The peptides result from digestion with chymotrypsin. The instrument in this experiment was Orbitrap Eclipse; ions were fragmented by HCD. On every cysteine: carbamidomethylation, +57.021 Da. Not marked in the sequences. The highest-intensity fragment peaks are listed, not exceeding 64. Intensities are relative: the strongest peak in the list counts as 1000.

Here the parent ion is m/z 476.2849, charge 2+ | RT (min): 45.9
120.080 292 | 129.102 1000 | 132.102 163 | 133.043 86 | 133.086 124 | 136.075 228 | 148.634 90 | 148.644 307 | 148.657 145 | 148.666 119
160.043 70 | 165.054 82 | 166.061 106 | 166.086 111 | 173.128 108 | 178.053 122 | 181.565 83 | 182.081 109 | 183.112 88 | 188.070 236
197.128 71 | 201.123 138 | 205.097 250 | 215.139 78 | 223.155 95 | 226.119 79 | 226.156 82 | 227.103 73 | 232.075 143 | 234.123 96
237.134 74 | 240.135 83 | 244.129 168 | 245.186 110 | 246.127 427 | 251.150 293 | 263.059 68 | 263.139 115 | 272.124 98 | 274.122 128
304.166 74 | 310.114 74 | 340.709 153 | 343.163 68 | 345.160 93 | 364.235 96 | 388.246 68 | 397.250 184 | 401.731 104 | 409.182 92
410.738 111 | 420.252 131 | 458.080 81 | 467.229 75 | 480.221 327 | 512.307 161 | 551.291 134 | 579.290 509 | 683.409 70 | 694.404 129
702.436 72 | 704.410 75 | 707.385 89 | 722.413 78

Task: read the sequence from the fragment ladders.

Precursor (2+) at m/z 476.2849: neutral mass 950.555 Da.

With a proton (1.007) as the starting point, the b ladder from the N-terminus reads:
b? 310.114: +309.107 = residues left unassigned
b? 409.182: +99.068 = V
b? 480.221: +71.039 = A
b? 579.290: +99.069 = V
b? 707.385: +128.095 = K
Last b ion to MH+ minus water: 226.17 = a mass that would fit L/I + L/I

Result: {309.107}VAVK{226.17}, incomplete where a mass is shown.

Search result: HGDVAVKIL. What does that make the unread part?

309.107 Da is HGD, whose residues add up to 309.107.
226.17 Da is IL, whose residues add up to 226.168.
Peptide mass: 950.555 Da (calculated).

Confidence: 99%
Explained peaks: 579.29 is b6, 480.22 is b5, 205.10 is b4 2+, 132.10 is y1, 551.29 is a6, 410.74 is b8 2+, 245.19 is y2, 401.73 is b8-H2O 2+, 409.18 is b4, 707.39 is b7, 310.11 is b3